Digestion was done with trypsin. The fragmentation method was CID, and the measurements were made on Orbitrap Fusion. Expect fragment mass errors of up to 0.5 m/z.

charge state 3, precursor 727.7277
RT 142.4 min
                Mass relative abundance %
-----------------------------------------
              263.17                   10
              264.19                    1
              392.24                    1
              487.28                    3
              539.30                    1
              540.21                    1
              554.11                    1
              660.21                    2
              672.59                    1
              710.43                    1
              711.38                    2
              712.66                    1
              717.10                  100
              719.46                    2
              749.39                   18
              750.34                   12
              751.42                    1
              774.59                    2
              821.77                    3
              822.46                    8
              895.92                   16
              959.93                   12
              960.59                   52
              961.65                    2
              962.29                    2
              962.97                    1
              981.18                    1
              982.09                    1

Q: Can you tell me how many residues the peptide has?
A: The peptide has 14 residues.

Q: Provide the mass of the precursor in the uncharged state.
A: Subtract 1.00728 from the m/z and multiply the result by 3: 2180.161 Da.

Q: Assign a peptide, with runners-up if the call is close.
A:
1. (+229.16)-QMTEQDLK(+229.16)PIFEPF [0.99]

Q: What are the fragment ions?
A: [(263.17, "y(2)"), (717.10, "b(8) 2+"), (749.39, "y(6)"), (822.46, "b(10) 2+"), (895.92, "b(11) 2+"), (959.93, "b(12) 2+")]